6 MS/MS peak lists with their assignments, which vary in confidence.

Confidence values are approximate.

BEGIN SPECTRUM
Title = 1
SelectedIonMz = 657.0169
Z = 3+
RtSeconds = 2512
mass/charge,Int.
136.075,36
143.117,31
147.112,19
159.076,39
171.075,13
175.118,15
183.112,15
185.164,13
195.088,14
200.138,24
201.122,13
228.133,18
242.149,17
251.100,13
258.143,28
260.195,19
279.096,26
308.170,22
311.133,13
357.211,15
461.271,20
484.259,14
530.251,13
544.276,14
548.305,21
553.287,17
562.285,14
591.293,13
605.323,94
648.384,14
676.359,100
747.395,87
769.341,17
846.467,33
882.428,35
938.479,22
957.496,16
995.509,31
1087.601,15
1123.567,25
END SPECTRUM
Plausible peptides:
- TGSTEVGHLIQVAAGSSNLK, confident, 99%
Chemical formula: C83H141N25O30 | Calculated monoisotopic mass: 1968.0276 Da | Precursor error: +0.6 ppm | Matched intensity: 70% | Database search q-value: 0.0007 | Residues the ladder does not order: T1-G2, S3-H8, S17-N18
Fragment matches:
147.112 → y1+
159.076 → b2+
195.088 → int GH
200.138 → int QV-CO
228.133 → int QV
242.149 → int IQ
260.195 → y2+
308.170 → int GHL
357.211 → y3-NH3+
461.271 → y4+
548.305 → y5+
553.287 → b11-H2O++
562.285 → b11++
605.323 → y6+
676.359 → y7+
747.395 → y8+
769.341 → b8+
846.467 → y9+
882.428 → b9+
957.496 → y10-NH3+
995.509 → b10+
1087.601 → y11+
1123.567 → b11+

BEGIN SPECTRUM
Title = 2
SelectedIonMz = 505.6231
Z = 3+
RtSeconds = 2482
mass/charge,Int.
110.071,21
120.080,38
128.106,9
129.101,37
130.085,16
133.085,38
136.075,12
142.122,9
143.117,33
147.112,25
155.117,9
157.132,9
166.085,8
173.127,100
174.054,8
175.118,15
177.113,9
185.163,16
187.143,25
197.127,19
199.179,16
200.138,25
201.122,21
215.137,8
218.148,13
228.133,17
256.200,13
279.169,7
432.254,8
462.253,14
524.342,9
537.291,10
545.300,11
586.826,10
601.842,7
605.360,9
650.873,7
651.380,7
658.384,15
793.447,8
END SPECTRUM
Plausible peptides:
- TVLIM(+57.02)ELINNVAK, unlikely, 25%
- TVLIME(+57.02)LINNVAK, unlikely, 10%
Fragment matches for the first candidate:
129.101 → y1-H2O+
130.085 → y1-NH3+
147.112 → y1+
173.127 → a2+
200.138 → y2-H2O+
201.122 → b2+
218.148 → y2+
545.300 → y5+
658.384 → y6+

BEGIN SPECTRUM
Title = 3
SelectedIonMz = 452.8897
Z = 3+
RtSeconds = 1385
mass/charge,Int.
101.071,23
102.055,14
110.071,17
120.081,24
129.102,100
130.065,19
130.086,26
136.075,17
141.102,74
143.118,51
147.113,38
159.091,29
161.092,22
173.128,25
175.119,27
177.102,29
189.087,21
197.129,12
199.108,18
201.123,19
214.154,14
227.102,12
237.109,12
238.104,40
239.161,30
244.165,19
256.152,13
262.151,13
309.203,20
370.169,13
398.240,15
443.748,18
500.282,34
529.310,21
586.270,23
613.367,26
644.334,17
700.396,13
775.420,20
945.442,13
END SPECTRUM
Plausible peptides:
- (+57.02)-KPEDWDERPK, probable, 85%
Chemical formula: C59H89N17O20 | Calculated monoisotopic mass: 1355.6470 Da | Precursor error: +0.2 ppm | Matched intensity: 32% | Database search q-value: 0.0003 | Residues the ladder does not order: P2-E3, D4-W5, E7-R8
Fragment matches:
102.055 → imm. E
129.102 → y1-H2O+
130.086 → y1-NH3+
147.113 → y1+
159.091 → imm. W
244.165 → y2+
256.152 → y4-H2O++
529.310 → y4+
586.270 → y9++
644.334 → y5+
945.442 → y7+

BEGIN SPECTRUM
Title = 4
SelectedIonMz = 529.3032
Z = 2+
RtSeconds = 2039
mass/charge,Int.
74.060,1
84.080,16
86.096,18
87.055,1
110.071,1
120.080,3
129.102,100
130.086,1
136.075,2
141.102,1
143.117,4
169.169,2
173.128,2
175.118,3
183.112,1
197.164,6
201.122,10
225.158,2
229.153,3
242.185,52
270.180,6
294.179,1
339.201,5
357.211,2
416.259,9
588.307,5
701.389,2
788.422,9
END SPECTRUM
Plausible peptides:
- (+57.02)-VLSIGDGIAR, likely, 75%
Fragment matches:
86.096 → imm. L/I
129.102 → a1+
173.128 → int LS-CO
175.118 → y1+
183.112 → int LS-H2O
201.122 → int LS
242.185 → a2+
270.180 → b2+
339.201 → b3-H2O+
357.211 → b3+
416.259 → y4+
588.307 → y6+
701.389 → y7+
788.422 → y8+

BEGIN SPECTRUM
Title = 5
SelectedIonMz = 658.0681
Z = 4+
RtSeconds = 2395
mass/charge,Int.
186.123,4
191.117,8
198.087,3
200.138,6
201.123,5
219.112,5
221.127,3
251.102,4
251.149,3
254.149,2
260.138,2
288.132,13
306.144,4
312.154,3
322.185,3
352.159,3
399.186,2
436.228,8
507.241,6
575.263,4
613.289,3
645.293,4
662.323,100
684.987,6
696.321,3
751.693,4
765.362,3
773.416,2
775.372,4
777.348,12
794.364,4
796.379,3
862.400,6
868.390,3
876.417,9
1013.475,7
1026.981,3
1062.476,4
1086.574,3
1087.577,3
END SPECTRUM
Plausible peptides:
- GTFASLSELH(+57.02)C(+57.02)DKLHVDPENFR, likely, 70%
Fragment matches:
191.117 → int FA-CO
201.123 → int SL
219.112 → int FA
251.149 → int LH
288.132 → b3-H2O+
306.144 → b3+
312.154 → int VDP
322.185 → y2+
352.159 → int HVD
436.228 → y3+
507.241 → y8++
575.263 → y13+++
645.293 → y5-NH3+
662.323 → y5+
684.987 → y16+++
751.693 → y18+++
765.362 → y12++
775.372 → y19+++
777.348 → y6+
862.400 → y13++
876.417 → y7+
1013.475 → y8+
1026.981 → y16++

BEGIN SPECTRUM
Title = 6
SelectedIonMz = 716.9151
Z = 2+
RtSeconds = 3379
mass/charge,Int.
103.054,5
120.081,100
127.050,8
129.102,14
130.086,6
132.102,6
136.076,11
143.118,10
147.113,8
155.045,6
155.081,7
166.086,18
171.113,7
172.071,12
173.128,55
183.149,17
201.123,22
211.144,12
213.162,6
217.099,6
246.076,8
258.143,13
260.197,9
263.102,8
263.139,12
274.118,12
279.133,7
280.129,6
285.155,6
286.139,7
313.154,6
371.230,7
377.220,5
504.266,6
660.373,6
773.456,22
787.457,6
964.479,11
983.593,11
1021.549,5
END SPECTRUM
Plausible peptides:
- LPPGPTPLPIIGNF, probable, 85%
Chemical formula: C70H109N15O17 | Calculated monoisotopic mass: 1431.8126 Da | Precursor error: +2.1 ppm | Matched intensity: 40% | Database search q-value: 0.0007 | Residues the ladder does not order: L1-P2, P3-P7, P9-I10, I11-G12
Fragment matches:
120.081 → imm. F
166.086 → y1+
183.149 → a2+
211.144 → b2+
263.102 → y2-NH3+
280.129 → y2+
285.155 → int IGN
660.373 → b7+
773.456 → b8+
983.593 → b10+

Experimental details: Runs compare knockout and wild-type samples across two acquisition batches. The later batch pairs liver and lung samples from individual knockout and wild-type animals; the earlier batch splits samples into H and L groups. Digested with trypsin. The fragments were produced by HCD.